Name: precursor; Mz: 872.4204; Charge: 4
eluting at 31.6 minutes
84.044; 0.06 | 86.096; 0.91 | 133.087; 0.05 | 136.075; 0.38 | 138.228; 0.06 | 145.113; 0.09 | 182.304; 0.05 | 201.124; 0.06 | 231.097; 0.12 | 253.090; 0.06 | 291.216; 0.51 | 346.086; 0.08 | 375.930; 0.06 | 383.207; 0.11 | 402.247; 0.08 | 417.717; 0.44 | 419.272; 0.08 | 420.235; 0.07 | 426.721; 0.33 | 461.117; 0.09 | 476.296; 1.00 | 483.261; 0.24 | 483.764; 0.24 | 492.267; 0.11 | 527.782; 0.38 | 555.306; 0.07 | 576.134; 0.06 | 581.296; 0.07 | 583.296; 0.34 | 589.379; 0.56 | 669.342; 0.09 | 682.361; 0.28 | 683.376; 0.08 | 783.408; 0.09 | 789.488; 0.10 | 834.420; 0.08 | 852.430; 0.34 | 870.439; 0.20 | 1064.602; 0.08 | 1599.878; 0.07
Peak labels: 84.044: imm E-H2O, 86.096: imm L/I, 136.075: imm Y, 201.124: int. VT, 231.097: int. TE, 291.216: y1, 346.086: int. DDD, 402.247: y2-NH3, 419.272: y2, 420.235: b3, 461.117: int. DDDD, 476.296: y3, 555.306: a4, 583.296: b4, 589.379: y4, 682.361: b5, 783.408: b6, 789.488: y6, 852.430: b7-H2O, 870.439: b7, 1064.602: y9
Possible sequences:
* [+144.1021]-FAGYVTSIAATELEDDDDDYSSSTSLLGQK[+144.1021]	90%
PTMs: an iTRAQ 4-plex tag on the N-terminus and an iTRAQ 4-plex tag on K30
Share of listed intensity explained: 67%
Observed mass: 3485.652 Da
Order not fixed by the main ion series: F1-G3, I8-S21, S22-T24, S25-L26

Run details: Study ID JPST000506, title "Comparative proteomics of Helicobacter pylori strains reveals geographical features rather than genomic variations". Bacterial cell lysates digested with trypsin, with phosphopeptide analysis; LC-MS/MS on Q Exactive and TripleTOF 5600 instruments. Sample details: organism: Helicobacter pylori. Protein digestion was performed with trypsin.